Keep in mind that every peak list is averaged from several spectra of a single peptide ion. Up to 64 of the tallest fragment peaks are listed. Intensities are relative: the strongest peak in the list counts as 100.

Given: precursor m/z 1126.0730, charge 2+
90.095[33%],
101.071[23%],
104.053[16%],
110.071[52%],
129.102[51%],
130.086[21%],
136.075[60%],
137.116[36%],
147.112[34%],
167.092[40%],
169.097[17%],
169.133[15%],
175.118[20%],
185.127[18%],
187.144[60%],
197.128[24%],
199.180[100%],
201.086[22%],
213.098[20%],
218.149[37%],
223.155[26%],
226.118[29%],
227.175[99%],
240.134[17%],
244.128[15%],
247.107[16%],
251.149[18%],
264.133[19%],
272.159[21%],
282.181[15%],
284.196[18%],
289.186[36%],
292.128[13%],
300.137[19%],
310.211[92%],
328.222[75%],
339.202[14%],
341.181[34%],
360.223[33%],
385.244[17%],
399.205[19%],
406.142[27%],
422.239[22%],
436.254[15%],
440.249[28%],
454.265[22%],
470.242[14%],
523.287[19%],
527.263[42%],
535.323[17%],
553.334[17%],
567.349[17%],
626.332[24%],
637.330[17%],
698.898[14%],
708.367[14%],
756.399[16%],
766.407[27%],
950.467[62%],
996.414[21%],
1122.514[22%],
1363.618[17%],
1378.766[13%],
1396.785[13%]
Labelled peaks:
y1 +K	147.112
y2 +A	218.149
y3 +A	289.186
y4 +A	360.223
y5 +Y	523.287
y6 +N	637.330
y7 +A	708.367
y10 +GGQ	950.467
b2 +II	227.175
b3 +T	328.222
y1-18	129.102
y1-17	130.086
y3-17	272.159
b3-18	310.211
b6-18	567.349
a2	199.180
GT(ac) internal	201.086
GSV-18 internal	226.118
GSV internal	244.128
ITIG internal	385.244
imm. Q	101.071
imm. M	104.053
imm. Y	136.075
Call: IITIGSVVGT(ac)M(ox)GNGGQANYAAAK
Match confidence: 90%
Close rivals: none
Modified residues: acetylation on T10 and oxidation on M11
Calculated mass: 2250.1314 Da
Matched intensity: 49%
Bond coverage: 10 of 22
Protein: 3-oxoacyl-[acyl-carrier-protein] reductase FabG (fabG, P0AEK2)
Organism: Escherichia coli
Order taken from the database: I4-N13, G14-Q16

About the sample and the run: Taxonomy: Escherichia coli. Fragmentation used: HCD.